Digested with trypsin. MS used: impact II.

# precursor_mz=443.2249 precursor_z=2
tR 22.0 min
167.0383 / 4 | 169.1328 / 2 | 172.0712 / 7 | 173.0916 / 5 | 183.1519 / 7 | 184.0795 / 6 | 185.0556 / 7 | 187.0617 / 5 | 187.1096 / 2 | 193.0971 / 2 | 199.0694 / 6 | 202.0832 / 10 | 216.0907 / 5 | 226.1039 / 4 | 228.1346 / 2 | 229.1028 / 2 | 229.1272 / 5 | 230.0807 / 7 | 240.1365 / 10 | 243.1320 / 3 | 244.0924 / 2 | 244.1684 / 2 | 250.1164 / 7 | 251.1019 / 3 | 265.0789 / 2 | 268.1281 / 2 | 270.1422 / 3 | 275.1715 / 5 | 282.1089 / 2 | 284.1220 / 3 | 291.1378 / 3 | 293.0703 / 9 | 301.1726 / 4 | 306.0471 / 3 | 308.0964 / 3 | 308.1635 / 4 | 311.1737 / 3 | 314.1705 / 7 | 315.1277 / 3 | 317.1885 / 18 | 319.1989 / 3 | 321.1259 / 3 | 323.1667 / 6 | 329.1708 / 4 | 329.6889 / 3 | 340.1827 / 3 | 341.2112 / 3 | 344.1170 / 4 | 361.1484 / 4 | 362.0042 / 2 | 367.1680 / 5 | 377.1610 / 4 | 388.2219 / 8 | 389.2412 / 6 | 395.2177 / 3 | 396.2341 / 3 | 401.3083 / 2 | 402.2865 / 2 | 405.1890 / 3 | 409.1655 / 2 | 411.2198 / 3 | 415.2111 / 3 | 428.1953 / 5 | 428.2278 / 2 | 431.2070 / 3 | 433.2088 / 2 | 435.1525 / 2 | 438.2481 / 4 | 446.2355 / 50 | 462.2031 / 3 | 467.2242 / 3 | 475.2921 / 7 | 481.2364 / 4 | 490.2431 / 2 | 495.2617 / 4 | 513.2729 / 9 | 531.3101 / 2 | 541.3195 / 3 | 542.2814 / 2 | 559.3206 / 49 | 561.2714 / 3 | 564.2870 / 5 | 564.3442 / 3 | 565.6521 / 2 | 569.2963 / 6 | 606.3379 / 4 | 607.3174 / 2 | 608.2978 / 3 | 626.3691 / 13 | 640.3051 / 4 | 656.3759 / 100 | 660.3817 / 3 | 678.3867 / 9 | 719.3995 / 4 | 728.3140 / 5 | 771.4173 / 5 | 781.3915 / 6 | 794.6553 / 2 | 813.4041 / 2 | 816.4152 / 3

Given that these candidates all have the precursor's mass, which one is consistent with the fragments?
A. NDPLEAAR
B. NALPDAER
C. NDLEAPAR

Option A: NDPLEAAR.

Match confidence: fairly confident, 95%
Labelled peaks: 202.0832: a2; 229.1272: y2-NH3; 230.0807: b2; 314.1705: internal LEA; 317.1885: y3; 428.2278: y4-H2O; 446.2355: y4; 541.3195: y5-H2O; 559.3206: y5; 640.3051: b6; 656.3759: y6